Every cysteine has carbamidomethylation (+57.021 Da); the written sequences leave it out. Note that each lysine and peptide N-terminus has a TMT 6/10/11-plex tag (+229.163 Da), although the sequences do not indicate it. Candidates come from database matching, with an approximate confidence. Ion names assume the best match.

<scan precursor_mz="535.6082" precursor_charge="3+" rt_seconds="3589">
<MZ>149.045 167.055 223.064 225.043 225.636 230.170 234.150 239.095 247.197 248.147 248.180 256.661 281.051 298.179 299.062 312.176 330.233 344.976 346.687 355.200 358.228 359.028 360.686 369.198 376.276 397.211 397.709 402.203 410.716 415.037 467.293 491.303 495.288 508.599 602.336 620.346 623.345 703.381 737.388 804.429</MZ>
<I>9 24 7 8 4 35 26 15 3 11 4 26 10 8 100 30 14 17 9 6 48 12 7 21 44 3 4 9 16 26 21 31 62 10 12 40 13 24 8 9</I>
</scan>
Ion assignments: [(376.276, "y1 +K"), (491.303, "y2 +D"), (620.346, "y3 +E"), (358.228, "b1 +Q"), (495.288, "b2 +H"), (248.147, "b2++"), (623.345, "b3 +Q"), (312.176, "b3++"), (737.388, "b4 +N"), (369.198, "b4++"), (602.336, "y3-H2O"), (703.381, "y4-CH4SO"), (804.429, "y5-CH4SO"), (360.686, "b4-NH3++"), (410.716, "b5-H2O++"), (330.233, "a1"), (467.293, "a2"), (230.170, "intact tag")]
Peptide call: QHQNTM[+15.9949]EDK - 99%
Modified residues: oxidation on M6 | Elemental formula: C60[13C]8H111N17[15N]2O23S | Calculated monoisotopic mass: 1603.8030 Da | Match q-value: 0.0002 | Source protein: DNA-dependent protein kinase catalytic subunit (PRKDC, P78527) | Protein positions: 2351-2359 | Species: Homo sapiens | Observed mass: 1603.803 Da | Stretches of unproven order: T5-M6

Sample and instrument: The sample originates from Homo sapiens. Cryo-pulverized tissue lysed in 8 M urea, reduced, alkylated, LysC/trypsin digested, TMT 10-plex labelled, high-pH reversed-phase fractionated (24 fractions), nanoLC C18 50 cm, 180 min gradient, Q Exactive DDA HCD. Sample conditions: material: lung tissue; clinical group: never-smoker lung adenocarcinoma without EGFR or ALK alteration; extract: tryptic peptides, high-pH reversed-phase fraction, global proteome; fraction: 16. The peptides come from proteins digested with trypsin. Which instrument and fragmentation? Q Exactive and HCD.